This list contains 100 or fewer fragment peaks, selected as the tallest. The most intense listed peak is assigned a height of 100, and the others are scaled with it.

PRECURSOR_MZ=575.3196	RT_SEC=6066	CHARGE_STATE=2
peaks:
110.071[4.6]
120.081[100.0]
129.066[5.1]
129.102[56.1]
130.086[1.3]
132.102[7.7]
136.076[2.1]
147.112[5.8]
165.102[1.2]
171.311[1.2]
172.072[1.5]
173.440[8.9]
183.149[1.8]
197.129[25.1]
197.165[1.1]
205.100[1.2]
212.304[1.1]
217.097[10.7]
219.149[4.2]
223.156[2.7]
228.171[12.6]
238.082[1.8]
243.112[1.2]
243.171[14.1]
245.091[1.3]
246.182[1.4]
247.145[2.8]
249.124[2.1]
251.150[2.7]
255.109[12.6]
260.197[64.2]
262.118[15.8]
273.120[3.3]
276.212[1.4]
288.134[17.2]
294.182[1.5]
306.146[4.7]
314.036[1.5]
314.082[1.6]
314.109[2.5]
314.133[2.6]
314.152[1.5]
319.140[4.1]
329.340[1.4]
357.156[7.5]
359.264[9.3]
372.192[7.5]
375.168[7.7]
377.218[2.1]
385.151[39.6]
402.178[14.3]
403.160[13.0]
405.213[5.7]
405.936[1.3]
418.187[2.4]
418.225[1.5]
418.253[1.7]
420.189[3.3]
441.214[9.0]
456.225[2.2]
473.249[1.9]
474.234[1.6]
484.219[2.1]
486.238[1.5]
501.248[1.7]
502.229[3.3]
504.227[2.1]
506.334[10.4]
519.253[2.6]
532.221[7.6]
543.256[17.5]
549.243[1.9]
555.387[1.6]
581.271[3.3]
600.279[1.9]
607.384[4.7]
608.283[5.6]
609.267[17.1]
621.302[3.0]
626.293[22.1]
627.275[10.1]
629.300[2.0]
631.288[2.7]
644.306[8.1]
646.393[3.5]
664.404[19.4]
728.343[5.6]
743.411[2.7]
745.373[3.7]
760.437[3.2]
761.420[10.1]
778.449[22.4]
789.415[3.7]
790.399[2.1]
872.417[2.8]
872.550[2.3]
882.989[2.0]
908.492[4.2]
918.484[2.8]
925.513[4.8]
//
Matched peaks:
132.102 y1 +L
260.197 y2 +K
359.264 y3 +V
506.334 y4 +F
607.384 y5 +T
664.404 y6 +G
778.449 y7 +N
925.513 y8 +F
372.192 b3 +(-17.03)-QIF
486.238 b4 +N
543.256 b5 +G
644.306 b6 +T
243.171 y2-NH3
646.393 y6-H2O
760.437 y7-H2O
761.420 y7-NH3
908.492 y8-NH3
626.293 b6-H2O
627.275 b6-NH3
197.129 a2
172.072 NG internal
219.149 FV-CO internal
228.171 VK internal
247.145 FV internal
249.124 TF internal
255.109 NGT-H2O internal
262.118 FN internal
273.120 NGT internal
288.134 GTF-H2O internal
306.146 GTF internal
319.140 FNG internal
405.213 GTFV internal
420.189 FNGT internal
120.081 immonium F
Candidates, best first:
1. (-17.03)-QIFNGTFVKL (0.99)
PTMs: cyclisation to pyroglutamate on the N-terminus | Molecular formula: C56H84N12O14 | Calculated mass: 1148.6230 Da | Precursor mass error: +1.4 ppm | Cleavages seen: 8 of 9

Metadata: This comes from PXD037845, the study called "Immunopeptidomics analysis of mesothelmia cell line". Sampled organism(s): Homo sapiens. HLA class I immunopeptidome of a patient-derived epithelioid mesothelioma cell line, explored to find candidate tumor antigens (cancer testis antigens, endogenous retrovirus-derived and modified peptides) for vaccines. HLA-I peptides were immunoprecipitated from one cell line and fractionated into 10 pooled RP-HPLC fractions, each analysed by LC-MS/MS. Digestion protocol: none (no protease). Measured on Orbitrap Fusion.